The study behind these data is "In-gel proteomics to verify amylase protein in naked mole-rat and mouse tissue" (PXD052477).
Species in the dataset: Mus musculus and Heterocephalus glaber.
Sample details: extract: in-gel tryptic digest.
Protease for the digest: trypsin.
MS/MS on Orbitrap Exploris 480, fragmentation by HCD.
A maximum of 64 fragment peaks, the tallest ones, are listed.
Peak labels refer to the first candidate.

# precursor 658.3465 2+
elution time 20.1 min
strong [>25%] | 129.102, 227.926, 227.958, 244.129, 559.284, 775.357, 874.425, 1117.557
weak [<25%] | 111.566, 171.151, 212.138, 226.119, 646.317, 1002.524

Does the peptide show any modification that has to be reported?
None.

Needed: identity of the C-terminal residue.
Residue: arginine (R).

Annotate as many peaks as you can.
mz,ion
646.317,y5+
775.357,y6+
874.425,y7+
1002.524,y8+
1117.557,y9+
559.284,y9++
171.151,a2+
244.129,internal-DK

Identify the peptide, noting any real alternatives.
1. VVDKVEDEVQR (prob. 99%)

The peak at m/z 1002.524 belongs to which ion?
The annotation at m/z 1002.524 is y8+, which stands for the last 8 residues (KVEDEVQR), charge 1+.

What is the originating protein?
Phenylalanine--tRNA ligase alpha subunit (Farsa, A0AAX6QFI4, Heterocephalus glaber), residues 128 to 138 (not unique: other genes encoding it, 1).